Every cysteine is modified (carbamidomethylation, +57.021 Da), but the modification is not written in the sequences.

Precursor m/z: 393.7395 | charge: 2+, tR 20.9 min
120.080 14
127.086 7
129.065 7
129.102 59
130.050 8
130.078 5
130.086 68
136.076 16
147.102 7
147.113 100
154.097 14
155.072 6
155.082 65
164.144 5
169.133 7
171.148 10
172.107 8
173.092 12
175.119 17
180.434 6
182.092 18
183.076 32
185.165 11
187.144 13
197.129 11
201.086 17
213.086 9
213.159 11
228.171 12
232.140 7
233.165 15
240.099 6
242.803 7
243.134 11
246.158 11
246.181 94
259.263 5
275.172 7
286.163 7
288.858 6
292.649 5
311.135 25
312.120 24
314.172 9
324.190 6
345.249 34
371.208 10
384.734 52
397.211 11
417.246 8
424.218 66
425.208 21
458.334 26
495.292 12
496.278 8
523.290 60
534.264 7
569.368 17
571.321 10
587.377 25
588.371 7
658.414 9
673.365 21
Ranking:
1) QAELVVK | 99%
Mods: none; Elemental formula: C35H63N9O11; Precursor mass error: -0.3 ppm; Share of listed intensity explained: 67%
Identified fragments: y_1 (147.113), y_2 (246.181), y_3 (345.249), y_4 (458.334), y_5 (587.377), y_6 (658.414), y_1-H2O (129.102), y_1-NH3 (130.086), y_2-H2O (228.171), y_5-H2O (569.368), b_2-H2O (182.092), b_2-NH3 (183.076), b_3-H2O (311.135), b_3-NH3 (312.120), b_4-H2O (424.218), b_4-NH3 (425.208), b_5-H2O (523.290), a_2 (172.107), prec-H2O^2+ (384.734), int. AE-CO (173.092), int. LV-CO (185.165), int. AE (201.086), int. LV (213.159), int. EL (243.134), int. AEL (314.172)

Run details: Peptides were produced with trypsin as the protease. Fragmentation was carried out by HCD, with Q Exactive HF as the instrument.